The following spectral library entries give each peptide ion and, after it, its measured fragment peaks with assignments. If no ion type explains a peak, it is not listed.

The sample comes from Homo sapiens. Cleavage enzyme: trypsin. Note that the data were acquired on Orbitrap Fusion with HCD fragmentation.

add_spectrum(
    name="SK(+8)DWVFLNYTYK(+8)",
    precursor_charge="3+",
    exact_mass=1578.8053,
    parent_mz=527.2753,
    Mz=[120.081, 136.076, 137.116, 155.127, 159.092, 224.149, 228.135, 233.164, 250.119, 261.162, 278.114, 302.114, 318.190, 321.168, 339.175, 361.152, 379.163, 401.184, 419.237, 497.259, 525.254, 564.294, 582.304, 606.319, 624.326, 696.343, 743.394, 771.391, 791.418, 809.427, 939.474, 956.504],
    rel=[100, 20, 24, 10, 10, 6, 10, 25, 12, 6, 14, 20, 26, 7, 17, 14, 5, 16, 36, 9, 25, 6, 31, 5, 36, 75, 10, 22, 10, 46, 7, 33],
    ann=["immonium F", "immonium Y", "y1-H2O", "y1", "immonium W", "b2", "internal LN", "internal FL-CO", "internal NY-CO", "internal FL", "internal NY", "internal DW", "y2", "b3-H2O", "b3", "internal NYT-H2O", "internal NYT", "internal DWV", "y3", "a4", "b4", "y4-H2O", "y4", "b5-H2O", "b5", "y5", "a6", "b6", "y6-H2O", "y6", "y7-NH3", "y7"]
)
Match confidence: high, 99%

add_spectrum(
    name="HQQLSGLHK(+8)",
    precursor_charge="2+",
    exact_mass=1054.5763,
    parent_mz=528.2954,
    Mz=[137.116, 155.126, 249.098, 266.126, 274.174, 292.185, 394.187, 519.282, 651.323, 747.377, 764.408, 773.441, 790.467, 901.493, 918.519],
    rel=[27, 34, 46, 56, 34, 48, 29, 44, 33, 36, 100, 54, 62, 56, 61],
    ann=["y1-H2O", "y1", "b2-NH3", "b2", "y2-H2O", "y2", "b3", "prec-H2O^2", "b6", "b7-NH3", "b7", "y7-NH3", "y7", "y8-NH3", "y8"]
)
Match confidence: high, 99%